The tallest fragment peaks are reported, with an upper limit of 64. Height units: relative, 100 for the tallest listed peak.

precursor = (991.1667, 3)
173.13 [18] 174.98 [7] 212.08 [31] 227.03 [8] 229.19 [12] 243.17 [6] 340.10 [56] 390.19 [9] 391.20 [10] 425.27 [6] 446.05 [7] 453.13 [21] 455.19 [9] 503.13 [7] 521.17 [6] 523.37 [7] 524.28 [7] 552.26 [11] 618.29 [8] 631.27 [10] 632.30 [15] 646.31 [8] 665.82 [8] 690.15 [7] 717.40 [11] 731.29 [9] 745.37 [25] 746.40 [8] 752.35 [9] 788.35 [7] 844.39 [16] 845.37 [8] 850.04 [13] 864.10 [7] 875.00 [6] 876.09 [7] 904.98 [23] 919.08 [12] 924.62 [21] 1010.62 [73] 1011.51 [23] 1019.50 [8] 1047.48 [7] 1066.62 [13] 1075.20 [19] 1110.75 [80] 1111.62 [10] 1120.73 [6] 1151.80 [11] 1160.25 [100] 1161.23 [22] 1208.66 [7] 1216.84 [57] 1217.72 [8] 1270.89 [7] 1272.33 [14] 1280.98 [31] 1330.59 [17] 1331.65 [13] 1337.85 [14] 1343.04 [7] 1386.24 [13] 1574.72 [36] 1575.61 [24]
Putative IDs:
1. SLPNQIVAEPNPHPFPSVQQMQQTQR	0.99
PTMs: none
Calculated monoisotopic mass: 2970.4770 Da
Precursor error: +0.4 ppm
Intensity explained: 53%
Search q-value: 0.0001
Organism: Xenopus laevis
Precursor neutral mass: 2970.478 Da
Matched peaks: 173.13 [a(2)]; 174.98 [y(1)]; 523.37 [b(5)-NH3]; 524.28 [y(8)++]; 665.82 [y(11)++]; 717.40 [y(18)+++]; 752.35 [b(7)]; 788.35 [y(13)++]; 924.62 [y(24)+++ or a(9)]; 1010.62 [y(17)++]; 1047.48 [y(8)]; 1075.20 [y(18)++]; 1110.75 [y(19)++]; 1160.25 [y(20)++]; 1216.84 [y(21)++]; 1280.98 [y(22)++]; 1330.59 [y(11)]; 1331.65 [y(11) M+1]; 1337.85 [y(23)++]; 1386.24 [y(24)++]; 1574.72 [y(13)]; 1575.61 [y(13) M+1]

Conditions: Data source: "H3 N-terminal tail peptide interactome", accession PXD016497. The sample comes from Xenopus laevis. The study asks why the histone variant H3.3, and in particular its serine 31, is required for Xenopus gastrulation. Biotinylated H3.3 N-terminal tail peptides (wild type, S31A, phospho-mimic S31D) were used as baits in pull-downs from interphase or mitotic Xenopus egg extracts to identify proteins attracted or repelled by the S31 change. Proteolysis: trypsin. Instrument and fragmentation method: Orbitrap Fusion, HCD. Fragment tolerance: 0.5 m/z.